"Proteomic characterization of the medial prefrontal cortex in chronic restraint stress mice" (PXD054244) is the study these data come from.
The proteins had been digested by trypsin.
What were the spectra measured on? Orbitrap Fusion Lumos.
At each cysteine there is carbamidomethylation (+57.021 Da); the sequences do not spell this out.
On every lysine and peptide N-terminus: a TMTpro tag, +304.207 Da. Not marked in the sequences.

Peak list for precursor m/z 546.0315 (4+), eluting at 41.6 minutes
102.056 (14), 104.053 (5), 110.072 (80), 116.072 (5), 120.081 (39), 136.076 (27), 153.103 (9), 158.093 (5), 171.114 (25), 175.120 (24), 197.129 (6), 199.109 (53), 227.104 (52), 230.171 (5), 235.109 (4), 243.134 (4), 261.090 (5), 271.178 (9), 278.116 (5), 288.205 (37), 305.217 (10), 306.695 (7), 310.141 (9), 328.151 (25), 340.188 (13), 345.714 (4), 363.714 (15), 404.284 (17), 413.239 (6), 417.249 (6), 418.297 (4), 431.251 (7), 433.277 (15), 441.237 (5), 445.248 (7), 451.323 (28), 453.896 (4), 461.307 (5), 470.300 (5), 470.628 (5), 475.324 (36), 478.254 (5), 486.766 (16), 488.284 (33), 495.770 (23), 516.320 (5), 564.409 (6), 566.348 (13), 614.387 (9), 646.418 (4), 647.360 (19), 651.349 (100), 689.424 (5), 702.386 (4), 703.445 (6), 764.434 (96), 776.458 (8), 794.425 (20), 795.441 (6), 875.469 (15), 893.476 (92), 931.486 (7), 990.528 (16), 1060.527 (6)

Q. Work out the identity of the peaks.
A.
175.120  y1+
288.205  y2+
516.320  y4+
647.360  y5+
794.425  y6+
931.486  y7+
1060.527  y8+
404.284  b1+
475.324  b2+
306.695  b3++
363.714  b4++
445.248  b5++
990.528  b6+
495.770  b6++
158.093  y1-NH3+
271.178  y2-NH3+
486.766  b6-H2O++
102.056  E immonium
104.053  M immonium
110.072  H immonium
120.081  F immonium
136.076  Y immonium
305.217  tag ion

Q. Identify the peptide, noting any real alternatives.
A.
1) VAHNYTMEHFMEVIR 98%

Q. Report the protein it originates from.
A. Kelch-like 5 (Klhl5, Q6PFE1), residues 293 to 307.

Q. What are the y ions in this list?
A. y1, y2, y4, y5, y6, y7 and y8.

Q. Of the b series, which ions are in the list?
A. b1, b2, b3, b4, b5 and b6.